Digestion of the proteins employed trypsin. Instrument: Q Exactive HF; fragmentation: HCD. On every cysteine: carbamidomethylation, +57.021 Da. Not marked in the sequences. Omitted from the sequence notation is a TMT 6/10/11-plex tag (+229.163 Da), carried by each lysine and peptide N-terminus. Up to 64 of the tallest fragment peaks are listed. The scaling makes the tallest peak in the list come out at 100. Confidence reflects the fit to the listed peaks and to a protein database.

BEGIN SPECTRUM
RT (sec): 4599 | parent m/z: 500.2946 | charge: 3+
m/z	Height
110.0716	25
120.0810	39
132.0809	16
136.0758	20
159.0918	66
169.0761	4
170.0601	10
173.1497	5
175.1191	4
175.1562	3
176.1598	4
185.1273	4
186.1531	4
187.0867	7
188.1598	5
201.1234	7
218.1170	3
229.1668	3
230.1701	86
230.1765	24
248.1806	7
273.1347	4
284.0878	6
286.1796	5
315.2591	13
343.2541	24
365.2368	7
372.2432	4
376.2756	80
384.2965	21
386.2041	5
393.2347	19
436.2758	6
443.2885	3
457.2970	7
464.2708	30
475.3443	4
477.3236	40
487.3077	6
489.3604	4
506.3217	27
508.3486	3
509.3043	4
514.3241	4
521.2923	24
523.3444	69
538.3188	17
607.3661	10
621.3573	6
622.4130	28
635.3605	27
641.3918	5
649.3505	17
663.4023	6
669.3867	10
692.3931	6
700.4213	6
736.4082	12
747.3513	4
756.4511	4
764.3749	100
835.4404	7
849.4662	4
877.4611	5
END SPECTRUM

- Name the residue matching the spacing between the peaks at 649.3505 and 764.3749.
  They sit 115.0244 apart, and that matches aspartate (D) (residue mass 115.0269).

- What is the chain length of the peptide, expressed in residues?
  Number of residues: 9.

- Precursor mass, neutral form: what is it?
  Taking the proton mass 1.00728 off the m/z and then multiplying by 3 gives 1497.862 Da.

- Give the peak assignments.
  376.2756 y(1) | 523.3444 y(2) | 622.4130 y(3) | 393.2347 b(1) | 464.2708 b(2) | 521.2923 b(3) | 649.3505 b(4) | 764.3749 b(5) | 877.4611 b(6) | 506.3217 y(2)-NH3 | 509.3043 y(7)-H2O²⁺ | 747.3513 b(5)-NH3 | 365.2368 a(1) | 436.2758 a(2) | 621.3573 a(4) | 849.4662 a(6) | 120.0810 imm(F) | 136.0758 imm(Y) | 230.1701 tag ion

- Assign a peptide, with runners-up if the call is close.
  YAGQDIVFK
How sure: near certain
Next best: nothing close

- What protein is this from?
  Kinesin-like protein KIF13B (KIF13B, Q9NQT8), residues 73 to 81.

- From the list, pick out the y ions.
  y1, y2 and y3.